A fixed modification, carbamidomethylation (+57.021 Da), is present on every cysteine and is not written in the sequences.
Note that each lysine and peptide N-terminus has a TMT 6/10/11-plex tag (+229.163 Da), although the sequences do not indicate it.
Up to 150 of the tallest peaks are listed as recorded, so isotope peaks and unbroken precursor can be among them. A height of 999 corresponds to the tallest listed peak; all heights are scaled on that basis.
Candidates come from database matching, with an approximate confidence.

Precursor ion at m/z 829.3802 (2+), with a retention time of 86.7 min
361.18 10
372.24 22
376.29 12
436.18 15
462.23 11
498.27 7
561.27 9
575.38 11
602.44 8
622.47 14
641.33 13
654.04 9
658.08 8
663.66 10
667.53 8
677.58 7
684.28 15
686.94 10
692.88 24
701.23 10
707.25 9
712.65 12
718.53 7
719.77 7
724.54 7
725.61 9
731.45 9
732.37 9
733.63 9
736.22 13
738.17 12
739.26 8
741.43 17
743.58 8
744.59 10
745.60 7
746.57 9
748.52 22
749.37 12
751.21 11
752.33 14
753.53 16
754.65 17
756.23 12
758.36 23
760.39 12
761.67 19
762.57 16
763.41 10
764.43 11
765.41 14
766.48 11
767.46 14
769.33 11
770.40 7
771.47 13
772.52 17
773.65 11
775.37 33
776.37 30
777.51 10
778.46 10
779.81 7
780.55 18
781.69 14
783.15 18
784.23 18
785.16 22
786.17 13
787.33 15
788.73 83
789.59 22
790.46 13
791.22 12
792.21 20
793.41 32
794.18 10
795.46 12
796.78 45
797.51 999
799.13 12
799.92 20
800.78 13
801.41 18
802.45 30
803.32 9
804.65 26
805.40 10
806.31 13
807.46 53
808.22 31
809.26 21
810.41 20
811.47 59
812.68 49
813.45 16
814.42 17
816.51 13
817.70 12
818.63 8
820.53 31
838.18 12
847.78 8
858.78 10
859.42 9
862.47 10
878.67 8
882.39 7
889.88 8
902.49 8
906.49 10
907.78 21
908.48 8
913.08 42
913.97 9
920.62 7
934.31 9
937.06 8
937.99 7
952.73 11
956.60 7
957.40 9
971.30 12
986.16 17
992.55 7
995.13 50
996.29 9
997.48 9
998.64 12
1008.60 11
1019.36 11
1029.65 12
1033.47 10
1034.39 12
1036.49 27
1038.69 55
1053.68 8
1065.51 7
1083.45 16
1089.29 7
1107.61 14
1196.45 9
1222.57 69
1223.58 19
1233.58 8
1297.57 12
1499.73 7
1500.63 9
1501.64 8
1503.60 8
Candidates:
  MTISNMEADM[+15.9949]NR - 90%
Modifications: oxidation on M10 | Bonds covered: 2 of 11 | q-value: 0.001 | Protein: Kinesin-like protein KIF21A (Kif21a, Q9QXL2) | Position in protein: 940-951 | Species: Mus musculus | Observed mass: 1656.746 Da | Order not shown by the fragments: M1-E7, A8-D9, M10-R12
Peak labels: 748.52: a5 | 758.36: b5-H2O | 820.53: prec-H2O^2 | 1036.49: b7 | 1222.57: b9 | 1223.58: b9 M+1

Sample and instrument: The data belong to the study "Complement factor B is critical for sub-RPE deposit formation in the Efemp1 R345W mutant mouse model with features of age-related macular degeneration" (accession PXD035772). This sample is of Mus musculus origin. Digestion was done with trypsin. MS2 spectra: CID, acquired on Orbitrap Fusion Lumos. MS2 resolution: low (0.5 m/z tolerance).